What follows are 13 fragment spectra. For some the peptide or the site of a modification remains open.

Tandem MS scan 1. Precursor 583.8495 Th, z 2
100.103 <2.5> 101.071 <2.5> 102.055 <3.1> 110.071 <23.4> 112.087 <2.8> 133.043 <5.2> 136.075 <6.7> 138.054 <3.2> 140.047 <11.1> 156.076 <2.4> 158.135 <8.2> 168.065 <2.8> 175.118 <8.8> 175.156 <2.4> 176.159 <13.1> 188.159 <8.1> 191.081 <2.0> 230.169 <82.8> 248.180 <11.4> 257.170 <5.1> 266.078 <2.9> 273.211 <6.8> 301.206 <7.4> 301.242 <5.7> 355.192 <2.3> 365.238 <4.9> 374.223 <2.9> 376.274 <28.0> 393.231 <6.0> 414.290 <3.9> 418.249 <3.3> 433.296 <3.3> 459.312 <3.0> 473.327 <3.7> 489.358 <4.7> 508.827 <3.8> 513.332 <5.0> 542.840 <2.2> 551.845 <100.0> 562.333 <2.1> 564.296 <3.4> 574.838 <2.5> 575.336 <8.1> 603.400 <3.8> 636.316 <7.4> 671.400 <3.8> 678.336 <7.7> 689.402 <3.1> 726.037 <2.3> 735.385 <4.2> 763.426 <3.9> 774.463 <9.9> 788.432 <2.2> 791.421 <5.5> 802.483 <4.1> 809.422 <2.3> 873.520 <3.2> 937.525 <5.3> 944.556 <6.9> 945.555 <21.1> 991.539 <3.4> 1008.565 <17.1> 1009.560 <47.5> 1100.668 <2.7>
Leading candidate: unidentified

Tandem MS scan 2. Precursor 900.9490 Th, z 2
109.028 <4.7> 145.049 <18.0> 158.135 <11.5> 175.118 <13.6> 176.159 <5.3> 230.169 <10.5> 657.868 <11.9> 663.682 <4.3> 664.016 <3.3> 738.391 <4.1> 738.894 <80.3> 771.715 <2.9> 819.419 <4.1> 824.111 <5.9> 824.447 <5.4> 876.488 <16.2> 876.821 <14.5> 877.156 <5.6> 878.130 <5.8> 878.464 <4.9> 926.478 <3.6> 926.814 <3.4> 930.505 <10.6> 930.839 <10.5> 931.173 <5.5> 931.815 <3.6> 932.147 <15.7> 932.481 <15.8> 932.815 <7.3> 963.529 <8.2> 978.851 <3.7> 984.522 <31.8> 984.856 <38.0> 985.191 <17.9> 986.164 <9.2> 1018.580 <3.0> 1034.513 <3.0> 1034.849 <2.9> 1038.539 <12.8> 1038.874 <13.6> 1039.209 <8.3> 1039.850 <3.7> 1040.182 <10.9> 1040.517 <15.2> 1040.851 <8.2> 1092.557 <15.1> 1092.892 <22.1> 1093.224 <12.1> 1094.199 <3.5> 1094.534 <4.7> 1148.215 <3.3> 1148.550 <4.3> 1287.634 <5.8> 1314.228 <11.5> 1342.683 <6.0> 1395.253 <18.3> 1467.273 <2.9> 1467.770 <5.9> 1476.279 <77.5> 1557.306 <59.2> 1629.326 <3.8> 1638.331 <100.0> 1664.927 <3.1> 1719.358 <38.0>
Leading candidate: no reliable match

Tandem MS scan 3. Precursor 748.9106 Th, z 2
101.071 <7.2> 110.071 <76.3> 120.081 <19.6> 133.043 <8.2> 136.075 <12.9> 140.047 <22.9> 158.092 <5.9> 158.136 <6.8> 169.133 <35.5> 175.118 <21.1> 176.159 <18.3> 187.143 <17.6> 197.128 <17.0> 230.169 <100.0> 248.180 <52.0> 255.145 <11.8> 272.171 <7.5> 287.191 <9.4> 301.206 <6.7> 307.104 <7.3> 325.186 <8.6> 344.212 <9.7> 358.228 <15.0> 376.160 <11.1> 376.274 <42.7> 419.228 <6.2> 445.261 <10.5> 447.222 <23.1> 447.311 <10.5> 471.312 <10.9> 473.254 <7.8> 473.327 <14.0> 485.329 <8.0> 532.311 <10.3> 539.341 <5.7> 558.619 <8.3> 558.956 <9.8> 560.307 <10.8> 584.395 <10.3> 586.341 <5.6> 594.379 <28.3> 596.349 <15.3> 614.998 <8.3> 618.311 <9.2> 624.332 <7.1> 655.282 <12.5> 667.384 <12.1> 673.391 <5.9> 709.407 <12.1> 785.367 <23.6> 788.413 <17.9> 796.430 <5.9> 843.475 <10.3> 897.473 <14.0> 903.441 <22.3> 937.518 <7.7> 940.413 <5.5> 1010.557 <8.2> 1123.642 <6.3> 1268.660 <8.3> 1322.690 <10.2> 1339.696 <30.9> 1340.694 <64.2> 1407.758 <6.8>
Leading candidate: [+229.1629]-GC[+57.0215]ILDDFAK[+229.1629] - secure
Theoretical neutral mass: 1495.8110 Da | Share of listed intensity explained: 32% | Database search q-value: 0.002
Labelled peaks:
  120.081 immonium F
  133.043 immonium C(cam)
  230.169 intact tag
  287.191 b1+
  376.274 y1+
  419.228 a2+
  447.222 b2+
  447.311 y2+
  532.311 a3+
  560.307 b3+
  594.379 y3+
  673.391 b4+
  709.407 y4+
  788.413 b5+
  903.441 b6+
  937.518 y6+

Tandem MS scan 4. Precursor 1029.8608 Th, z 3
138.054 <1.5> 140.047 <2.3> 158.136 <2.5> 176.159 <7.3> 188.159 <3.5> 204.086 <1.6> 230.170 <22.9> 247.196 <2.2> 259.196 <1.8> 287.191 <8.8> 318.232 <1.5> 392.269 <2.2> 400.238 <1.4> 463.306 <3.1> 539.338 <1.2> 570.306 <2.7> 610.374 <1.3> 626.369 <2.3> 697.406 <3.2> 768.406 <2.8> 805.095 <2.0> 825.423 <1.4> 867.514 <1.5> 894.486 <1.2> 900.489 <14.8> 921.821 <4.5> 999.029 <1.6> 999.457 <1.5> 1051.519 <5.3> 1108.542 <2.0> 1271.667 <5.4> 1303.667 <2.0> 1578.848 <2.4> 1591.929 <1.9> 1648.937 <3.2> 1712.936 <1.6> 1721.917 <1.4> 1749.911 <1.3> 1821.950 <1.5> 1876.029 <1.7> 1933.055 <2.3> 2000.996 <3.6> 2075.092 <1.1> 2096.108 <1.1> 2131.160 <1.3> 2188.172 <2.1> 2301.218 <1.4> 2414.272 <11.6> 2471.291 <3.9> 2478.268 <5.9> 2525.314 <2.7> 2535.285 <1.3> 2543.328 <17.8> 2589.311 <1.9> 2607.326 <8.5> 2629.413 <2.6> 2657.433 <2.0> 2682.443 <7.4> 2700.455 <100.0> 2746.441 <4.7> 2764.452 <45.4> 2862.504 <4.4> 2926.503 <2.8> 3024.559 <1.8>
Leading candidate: unknown

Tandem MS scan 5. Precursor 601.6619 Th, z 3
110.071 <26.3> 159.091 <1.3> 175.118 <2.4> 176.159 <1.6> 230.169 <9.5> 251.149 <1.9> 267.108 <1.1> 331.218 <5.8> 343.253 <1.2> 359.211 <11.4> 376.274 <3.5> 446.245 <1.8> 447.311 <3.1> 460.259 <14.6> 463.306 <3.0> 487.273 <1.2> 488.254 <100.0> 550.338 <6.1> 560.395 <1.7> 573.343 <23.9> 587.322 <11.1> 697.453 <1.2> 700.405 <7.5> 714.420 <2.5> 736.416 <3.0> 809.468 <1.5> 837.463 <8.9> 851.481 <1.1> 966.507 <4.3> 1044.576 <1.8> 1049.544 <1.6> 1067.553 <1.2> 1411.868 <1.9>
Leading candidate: [+229.1629]-LEDIHETWSSK[+229.1629] - secure
Theoretical neutral mass: 1801.9616 Da | Share of listed intensity explained: 33% | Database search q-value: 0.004 | Species: Nematostella vectensis
Labelled peaks:
  110.071 immonium H
  159.091 immonium W
  230.169 intact tag
  343.253 b1+
  376.274 y1+
  463.306 y2+
  550.338 y3+
  587.322 b3+
  700.405 b4+
  736.416 y4+
  809.468 a5+
  837.463 b5+
  966.507 b6+
  1049.544 b7-H2O+
  1067.553 b7+

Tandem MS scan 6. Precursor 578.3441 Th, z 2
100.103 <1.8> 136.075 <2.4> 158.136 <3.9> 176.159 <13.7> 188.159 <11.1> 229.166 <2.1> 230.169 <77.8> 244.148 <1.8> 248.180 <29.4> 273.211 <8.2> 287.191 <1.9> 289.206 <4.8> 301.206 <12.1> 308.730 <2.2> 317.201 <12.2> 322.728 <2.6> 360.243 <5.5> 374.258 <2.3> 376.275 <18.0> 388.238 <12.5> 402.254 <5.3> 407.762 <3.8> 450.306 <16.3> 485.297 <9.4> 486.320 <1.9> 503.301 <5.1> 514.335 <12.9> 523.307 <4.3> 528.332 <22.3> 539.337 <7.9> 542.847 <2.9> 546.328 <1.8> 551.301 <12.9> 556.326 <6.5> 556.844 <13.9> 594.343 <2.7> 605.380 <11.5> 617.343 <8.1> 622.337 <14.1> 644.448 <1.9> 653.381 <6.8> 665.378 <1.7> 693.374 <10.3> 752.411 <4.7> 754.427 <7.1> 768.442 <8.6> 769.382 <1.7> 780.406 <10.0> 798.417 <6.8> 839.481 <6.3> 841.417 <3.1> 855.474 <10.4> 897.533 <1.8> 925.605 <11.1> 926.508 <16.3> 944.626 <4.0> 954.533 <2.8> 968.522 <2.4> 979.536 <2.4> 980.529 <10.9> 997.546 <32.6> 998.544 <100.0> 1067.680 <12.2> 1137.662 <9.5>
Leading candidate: [+229.1629]-SAYAASK[+229.1629] - probable
Theoretical neutral mass: 1154.6701 Da | Share of listed intensity explained: 33% | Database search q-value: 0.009 | Species: Nematostella vectensis
Labelled peaks:
  136.075 immonium Y
  230.169 intact tag
  289.206 a1+
  317.201 b1+
  360.243 a2+
  376.275 y1+
  388.238 b2+
  523.307 a3+
  551.301 b3+
  594.343 a4+
  605.380 y4+
  622.337 b4+
  665.378 a5+
  693.374 b5+
  752.411 a6+
  768.442 y5+
  780.406 b6+
  839.481 y6+

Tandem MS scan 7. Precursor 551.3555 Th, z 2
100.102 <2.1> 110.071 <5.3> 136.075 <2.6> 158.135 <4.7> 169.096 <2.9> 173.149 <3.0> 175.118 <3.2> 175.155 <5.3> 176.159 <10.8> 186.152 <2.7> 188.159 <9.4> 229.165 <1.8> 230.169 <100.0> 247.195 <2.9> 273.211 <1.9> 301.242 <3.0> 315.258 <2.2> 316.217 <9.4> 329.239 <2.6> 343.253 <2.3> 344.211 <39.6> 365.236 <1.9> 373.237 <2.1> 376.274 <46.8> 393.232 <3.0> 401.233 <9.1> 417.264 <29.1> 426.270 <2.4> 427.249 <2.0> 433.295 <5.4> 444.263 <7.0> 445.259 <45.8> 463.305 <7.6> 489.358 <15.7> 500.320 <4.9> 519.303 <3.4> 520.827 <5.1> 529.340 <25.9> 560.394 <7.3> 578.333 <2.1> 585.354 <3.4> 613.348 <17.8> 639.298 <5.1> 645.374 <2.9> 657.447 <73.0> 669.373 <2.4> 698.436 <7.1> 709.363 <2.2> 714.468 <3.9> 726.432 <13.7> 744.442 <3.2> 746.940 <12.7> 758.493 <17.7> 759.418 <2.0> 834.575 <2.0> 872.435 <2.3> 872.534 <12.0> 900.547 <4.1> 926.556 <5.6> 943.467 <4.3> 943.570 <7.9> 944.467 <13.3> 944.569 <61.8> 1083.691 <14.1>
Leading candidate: unassigned

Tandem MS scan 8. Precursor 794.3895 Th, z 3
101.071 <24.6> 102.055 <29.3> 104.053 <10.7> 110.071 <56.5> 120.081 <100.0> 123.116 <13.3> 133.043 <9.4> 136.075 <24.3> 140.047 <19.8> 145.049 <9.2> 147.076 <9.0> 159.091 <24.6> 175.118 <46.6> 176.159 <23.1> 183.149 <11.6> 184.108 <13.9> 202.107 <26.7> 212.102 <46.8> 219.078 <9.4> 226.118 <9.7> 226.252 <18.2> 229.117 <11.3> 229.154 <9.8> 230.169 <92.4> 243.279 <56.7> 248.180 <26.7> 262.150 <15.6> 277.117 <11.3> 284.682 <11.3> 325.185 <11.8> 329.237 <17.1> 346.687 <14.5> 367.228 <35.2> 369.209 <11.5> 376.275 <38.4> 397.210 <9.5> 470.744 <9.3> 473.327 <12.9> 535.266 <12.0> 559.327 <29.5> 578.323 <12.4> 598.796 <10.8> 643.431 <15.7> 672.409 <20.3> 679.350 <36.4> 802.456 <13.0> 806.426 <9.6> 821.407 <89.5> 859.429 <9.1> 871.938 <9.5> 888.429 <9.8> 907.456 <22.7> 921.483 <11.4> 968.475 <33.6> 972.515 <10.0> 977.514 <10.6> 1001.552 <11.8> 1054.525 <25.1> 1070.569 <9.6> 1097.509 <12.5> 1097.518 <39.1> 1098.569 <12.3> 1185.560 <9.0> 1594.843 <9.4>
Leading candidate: [+229.1629]-HPNNEFEVMFLDFGNVSR - secure
Theoretical neutral mass: 2380.1473 Da | Share of listed intensity explained: 48% | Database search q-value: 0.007 | Species: Nematostella vectensis
Labelled peaks:
  102.055 immonium E
  104.053 immonium M
  110.071 immonium H
  120.081 immonium F
  175.118 y1+
  230.169 intact tag
  262.150 y2+
  346.687 b4++
  367.228 b1+
  578.323 b3+
  598.796 b8++
  679.350 y6+
  821.407 b5+
  907.456 y8+
  968.475 b6+
  1054.525 y9+
  1097.518 b7+
  1185.560 y10+

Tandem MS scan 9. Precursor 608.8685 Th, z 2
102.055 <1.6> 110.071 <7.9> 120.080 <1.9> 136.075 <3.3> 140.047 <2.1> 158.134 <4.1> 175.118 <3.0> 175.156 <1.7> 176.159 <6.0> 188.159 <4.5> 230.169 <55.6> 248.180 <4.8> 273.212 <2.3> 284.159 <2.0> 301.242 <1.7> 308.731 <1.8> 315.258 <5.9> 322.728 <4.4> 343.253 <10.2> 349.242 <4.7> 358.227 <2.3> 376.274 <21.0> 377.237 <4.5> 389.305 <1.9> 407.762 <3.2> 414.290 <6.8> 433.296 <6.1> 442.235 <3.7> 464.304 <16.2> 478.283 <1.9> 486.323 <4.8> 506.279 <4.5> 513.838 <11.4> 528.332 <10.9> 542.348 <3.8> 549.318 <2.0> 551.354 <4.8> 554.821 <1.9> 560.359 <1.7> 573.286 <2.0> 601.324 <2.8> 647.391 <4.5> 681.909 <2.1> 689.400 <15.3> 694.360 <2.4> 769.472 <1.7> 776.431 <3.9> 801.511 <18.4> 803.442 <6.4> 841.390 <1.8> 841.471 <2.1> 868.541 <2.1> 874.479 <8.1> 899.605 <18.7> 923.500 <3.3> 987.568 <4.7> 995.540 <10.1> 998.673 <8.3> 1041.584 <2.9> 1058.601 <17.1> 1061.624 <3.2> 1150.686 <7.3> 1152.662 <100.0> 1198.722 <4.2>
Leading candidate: [+229.1629]-LANPSEK[+229.1629] - outside chance
Labelled peaks:
  102.055 immonium E
  230.169 intact tag
  315.258 a1+
  343.253 b1+
  376.274 y1+
  414.290 b2+
  528.332 b3+
  689.400 y4+
  803.442 y5+
  874.479 y6+

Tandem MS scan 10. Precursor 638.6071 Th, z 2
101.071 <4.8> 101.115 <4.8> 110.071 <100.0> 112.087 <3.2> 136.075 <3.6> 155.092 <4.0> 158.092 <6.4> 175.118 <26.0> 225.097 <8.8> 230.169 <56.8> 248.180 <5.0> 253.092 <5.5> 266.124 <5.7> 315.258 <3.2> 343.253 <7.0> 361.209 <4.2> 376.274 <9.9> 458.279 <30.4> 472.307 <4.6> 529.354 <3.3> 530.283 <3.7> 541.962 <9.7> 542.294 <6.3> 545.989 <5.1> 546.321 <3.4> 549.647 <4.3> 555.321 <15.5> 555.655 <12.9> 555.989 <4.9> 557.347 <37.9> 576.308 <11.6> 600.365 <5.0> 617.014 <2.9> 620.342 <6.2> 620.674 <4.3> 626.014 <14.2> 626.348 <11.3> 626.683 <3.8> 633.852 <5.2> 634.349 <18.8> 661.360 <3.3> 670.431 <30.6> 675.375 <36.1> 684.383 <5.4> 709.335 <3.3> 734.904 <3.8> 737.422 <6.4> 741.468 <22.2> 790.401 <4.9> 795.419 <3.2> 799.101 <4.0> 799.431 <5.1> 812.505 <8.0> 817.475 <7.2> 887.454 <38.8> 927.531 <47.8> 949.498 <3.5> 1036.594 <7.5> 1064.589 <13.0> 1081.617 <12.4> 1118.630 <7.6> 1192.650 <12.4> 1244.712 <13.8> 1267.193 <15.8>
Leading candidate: no reliable match

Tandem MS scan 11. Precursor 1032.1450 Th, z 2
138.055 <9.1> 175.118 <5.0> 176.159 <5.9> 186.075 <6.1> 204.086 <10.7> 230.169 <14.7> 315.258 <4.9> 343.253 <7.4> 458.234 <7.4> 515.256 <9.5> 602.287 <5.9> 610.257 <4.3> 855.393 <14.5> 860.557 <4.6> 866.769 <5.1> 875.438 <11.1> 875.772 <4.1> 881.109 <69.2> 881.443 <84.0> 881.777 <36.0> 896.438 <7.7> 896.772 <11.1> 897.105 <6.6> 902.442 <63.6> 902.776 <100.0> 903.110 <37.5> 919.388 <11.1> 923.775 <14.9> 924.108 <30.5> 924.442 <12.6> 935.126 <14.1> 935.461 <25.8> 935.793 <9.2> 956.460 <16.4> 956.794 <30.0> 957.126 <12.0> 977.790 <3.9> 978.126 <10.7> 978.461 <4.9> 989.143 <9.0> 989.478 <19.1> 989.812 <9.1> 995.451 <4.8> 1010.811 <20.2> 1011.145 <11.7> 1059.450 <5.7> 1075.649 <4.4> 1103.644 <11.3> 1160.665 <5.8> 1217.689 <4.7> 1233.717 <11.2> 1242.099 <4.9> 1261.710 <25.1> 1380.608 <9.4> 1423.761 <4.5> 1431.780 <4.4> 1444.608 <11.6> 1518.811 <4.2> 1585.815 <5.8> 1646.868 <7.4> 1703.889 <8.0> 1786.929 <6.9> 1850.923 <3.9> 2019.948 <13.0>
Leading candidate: no confident match

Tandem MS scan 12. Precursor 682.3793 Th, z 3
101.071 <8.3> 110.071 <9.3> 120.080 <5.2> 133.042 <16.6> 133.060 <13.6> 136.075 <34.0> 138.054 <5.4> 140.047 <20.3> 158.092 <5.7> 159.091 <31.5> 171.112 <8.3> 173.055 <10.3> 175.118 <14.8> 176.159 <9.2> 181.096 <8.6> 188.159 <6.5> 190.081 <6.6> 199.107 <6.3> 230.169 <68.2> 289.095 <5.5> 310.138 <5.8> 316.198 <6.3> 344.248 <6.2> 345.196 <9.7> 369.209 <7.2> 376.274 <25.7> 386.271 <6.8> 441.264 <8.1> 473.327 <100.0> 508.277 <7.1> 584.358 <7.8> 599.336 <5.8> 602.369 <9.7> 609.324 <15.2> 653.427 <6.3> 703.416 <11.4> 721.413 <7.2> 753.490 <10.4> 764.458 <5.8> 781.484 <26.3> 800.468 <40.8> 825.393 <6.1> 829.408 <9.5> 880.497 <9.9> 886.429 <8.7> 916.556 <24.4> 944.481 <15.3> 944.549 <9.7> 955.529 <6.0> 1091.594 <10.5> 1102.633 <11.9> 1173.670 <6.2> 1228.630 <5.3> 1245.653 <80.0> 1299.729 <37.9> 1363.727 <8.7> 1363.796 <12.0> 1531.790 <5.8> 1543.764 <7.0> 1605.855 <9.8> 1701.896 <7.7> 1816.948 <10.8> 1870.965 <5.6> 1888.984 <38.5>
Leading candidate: [+229.1629]-RPVAQYWDPTEPK[+229.1629] - secure
Theoretical neutral mass: 2044.1148 Da | Share of listed intensity explained: 55% | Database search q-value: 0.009 | Species: Nematostella vectensis
Labelled peaks:
  101.071 immonium Q
  136.075 immonium Y
  159.091 immonium W
  171.112 internal VA
  181.096 internal PT-H2O
  199.107 internal PT
  230.169 intact tag
  376.274 y1+
  386.271 b1+
  473.327 y2+
  584.358 y3-H2O+
  602.369 y3+
  653.427 b4+
  703.416 y4+
  753.490 a5+
  764.458 b5-NH3+
  781.484 b5+
  800.468 y5+
  916.556 a6+
  944.549 b6+
  1228.630 b8-NH3+
  1245.653 b8+

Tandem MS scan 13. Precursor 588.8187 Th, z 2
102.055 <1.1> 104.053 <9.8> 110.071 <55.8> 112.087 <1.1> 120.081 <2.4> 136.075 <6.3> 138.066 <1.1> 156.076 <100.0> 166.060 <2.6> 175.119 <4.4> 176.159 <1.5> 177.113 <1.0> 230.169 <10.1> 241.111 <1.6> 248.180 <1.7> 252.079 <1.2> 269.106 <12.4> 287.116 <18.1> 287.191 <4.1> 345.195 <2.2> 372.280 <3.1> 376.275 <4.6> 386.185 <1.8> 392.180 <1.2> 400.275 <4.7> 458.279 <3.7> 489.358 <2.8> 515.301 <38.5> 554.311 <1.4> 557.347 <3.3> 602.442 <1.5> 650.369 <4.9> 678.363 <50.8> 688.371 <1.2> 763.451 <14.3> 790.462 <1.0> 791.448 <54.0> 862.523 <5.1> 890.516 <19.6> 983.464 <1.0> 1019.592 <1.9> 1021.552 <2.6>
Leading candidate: not identified

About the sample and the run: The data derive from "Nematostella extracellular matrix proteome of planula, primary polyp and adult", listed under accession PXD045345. The sample was sourced from Nematostella vectensis. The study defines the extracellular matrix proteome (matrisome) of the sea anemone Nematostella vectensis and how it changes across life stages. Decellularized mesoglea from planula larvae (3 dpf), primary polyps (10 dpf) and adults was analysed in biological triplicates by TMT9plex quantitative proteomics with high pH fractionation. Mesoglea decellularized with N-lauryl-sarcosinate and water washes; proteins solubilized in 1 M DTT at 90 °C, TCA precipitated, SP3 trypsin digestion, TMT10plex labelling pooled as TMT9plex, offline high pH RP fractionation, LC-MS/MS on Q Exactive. Digestion was done with trypsin. Tandem mass spectra were obtained on Q Exactive.